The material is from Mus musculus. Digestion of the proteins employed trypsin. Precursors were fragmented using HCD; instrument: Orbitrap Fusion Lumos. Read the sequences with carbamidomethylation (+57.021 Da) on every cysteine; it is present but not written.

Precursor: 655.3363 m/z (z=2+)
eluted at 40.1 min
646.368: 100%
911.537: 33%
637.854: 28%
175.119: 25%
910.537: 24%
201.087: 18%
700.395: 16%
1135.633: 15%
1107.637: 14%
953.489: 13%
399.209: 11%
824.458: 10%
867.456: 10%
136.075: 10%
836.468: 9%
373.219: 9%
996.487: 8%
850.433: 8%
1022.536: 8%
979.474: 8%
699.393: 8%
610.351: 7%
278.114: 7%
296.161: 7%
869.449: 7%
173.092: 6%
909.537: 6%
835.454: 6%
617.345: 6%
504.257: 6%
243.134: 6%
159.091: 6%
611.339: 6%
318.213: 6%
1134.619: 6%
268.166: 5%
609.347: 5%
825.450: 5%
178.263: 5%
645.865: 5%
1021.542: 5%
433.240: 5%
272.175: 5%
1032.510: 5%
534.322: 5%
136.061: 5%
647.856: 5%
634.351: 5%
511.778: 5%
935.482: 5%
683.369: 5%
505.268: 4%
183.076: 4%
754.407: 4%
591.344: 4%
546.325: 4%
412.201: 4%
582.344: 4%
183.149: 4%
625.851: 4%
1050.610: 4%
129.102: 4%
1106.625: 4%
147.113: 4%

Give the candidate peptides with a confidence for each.
EAIEGTYIDK[+43.0058]K (prob. 90%)

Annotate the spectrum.
147.113 y1 | 318.213 y2 | 433.240 y3 | 546.325 y4 | 867.456 y7 | 996.487 y8 | 201.087 b2 | 129.102 y1-H2O | 850.433 y7-NH3 | 979.474 y8-NH3 | 183.076 b2-H2O | 296.161 b3-H2O | 173.092 a2 | 136.075 imm Y

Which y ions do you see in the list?
y1, y2, y3, y4, y7 and y8.